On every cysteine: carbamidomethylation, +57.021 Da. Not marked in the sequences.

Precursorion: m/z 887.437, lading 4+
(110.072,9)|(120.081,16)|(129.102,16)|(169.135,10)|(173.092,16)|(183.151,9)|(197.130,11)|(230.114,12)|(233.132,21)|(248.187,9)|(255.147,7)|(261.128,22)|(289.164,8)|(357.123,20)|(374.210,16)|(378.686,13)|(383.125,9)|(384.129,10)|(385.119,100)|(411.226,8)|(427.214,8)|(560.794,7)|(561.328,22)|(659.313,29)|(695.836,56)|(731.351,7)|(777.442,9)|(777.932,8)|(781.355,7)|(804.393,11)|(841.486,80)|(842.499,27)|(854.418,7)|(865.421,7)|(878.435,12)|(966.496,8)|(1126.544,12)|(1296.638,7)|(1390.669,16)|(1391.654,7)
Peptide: QRSESAPPITAGTPVVDTFMAPPSYDDIKAN(deam)GGR
Assignment confidence: low, 50%
Alternatives: anything else (low, 50%)
Explained peaks: 120.081 (imm F) | 230.114 (internal TAG) | 289.164 (y3) | 378.686 (b7^2+) | 411.226 (internal PVVD) | 427.214 (b8^2+) | 560.794 (b11-H2O^2+) | 659.313 (b6) | 695.836 (y13^2+) | 731.351 (y14^2+) | 966.496 (b9) | 1296.638 (b13) | 1390.669 (y13)

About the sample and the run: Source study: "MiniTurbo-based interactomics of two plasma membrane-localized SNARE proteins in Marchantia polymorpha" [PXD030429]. Organism of origin: Marchantia polymorpha. The sample was digested using trypsin. MS instrument: Q Exactive | fragmentation: HCD.